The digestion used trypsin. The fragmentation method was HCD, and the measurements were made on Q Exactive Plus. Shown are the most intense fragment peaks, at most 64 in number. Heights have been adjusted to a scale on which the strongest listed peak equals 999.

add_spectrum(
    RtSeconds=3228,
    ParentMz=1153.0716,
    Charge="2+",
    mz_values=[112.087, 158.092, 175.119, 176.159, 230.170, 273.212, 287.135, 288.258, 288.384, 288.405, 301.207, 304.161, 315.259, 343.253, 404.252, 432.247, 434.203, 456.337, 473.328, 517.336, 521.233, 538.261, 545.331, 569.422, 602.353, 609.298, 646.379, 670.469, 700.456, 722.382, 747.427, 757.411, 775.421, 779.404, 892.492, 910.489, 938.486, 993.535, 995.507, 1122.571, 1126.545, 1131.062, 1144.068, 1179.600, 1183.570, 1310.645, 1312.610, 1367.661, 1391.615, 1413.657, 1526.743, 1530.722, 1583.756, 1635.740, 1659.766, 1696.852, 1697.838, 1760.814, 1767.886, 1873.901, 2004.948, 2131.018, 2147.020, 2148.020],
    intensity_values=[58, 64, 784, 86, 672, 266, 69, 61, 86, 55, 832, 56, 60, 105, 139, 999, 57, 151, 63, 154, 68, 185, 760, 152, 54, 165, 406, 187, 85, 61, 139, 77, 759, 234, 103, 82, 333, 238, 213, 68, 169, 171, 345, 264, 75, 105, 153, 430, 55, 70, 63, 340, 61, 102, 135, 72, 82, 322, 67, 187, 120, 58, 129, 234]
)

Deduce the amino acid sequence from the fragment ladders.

The neutral mass of the precursor (m/z 1153.0716, 2+) is 2304.129 Da.

Reading the y ions from the C-terminus, with water plus a proton (19.018) as the start:
y1 175.119: +156.101 = R
y2 304.161: +129.042 = E
y4 538.261: +234.100 = a gap, perhaps A + Y, or F + S, or H + P
y5 609.298: +71.037 = A
y6 722.382: +113.084 = L/I
y7 779.404: +57.022 = G
y8 892.492: +113.088 = L/I
y9 993.535: +101.043 = T
y10 1122.571: +129.036 = E
y11 1179.600: +57.029 = G
y12 1310.645: +131.045 = M
y13 1367.661: +57.016 = G
y14 1530.722: +163.061 = Y
y15 1659.766: +129.044 = E
y16 1760.814: +101.048 = T
y17 1873.901: +113.087 = L/I
y18 2004.948: +131.047 = M
MH+ - last y ion: 300.19 = A with the terminal +229.16

The b-ion series, read from the N-terminus, with a start of 1.007 (one proton):
b1 301.207: +300.200 = A with the terminal +229.16
b2 432.247: +131.040 = M
b3 545.331: +113.084 = L/I
b4 646.379: +101.048 = T
b5 775.421: +129.042 = E
b6 938.486: +163.065 = Y
b7 995.507: +57.021 = G
b8 1126.545: +131.038 = M
b9 1183.570: +57.025 = G
b10 1312.610: +129.040 = E
b11 1413.657: +101.047 = T
b12 1526.743: +113.086 = L/I
b13 1583.756: +57.013 = G
b14 1696.852: +113.096 = L/I
b15 1767.886: +71.034 = A
b(n) 2131.018: +363.132 = an unassigned stretch
Gap between the last b ion and the whole peptide (MH+, less water): 156.11 = R

Partial sequence: (+229.16)-AMLTEYGMGETLGLA[234.100]ER. Read L as L or I.

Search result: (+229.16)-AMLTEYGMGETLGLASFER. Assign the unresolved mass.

234.100 = SF (calculated 234.100)
Whole peptide: calculated 2304.133 Da, measured 2304.129.

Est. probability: 99%
Fragment annotation: 432.25 = b2 | 301.21 = b1 | 175.12 = y1 | 545.33 = b3 | 775.42 = b5 | 230.17 = intact tag | 1367.66 = y13 | 646.38 = b4 | 1144.07 = parent-18^2+ | 1530.72 = y14 | 938.49 = b6 | 1760.81 = y16 | 273.21 = a1 | 1179.60 = y11 | 993.54 = y9 | 779.40 = y7 | 995.51 = b7 | 1873.90 = y17 | 538.26 = y4 | 1126.55 = b8 | 609.30 = y5 | 517.34 = a3 | 1312.61 = b10 | 747.43 = a5 | 404.25 = a2 | 1659.77 = y15 | 2004.95 = y18 | 1310.65 = y12 | 892.49 = y8 | 910.49 = a6 | 757.41 = b5-18 | 1183.57 = b9 | 1696.85 = b14 | 1413.66 = b11 | 287.14 = y2-17 | 521.23 = y4-17 | 1122.57 = y10 | 1767.89 = b15 | 158.09 = y1-17 | 1526.74 = b12 | 722.38 = y6 | 1583.76 = b13 | 2131.02 = b18 | 112.09 = immonium R-17 | 434.20 = y3-17 | 304.16 = y2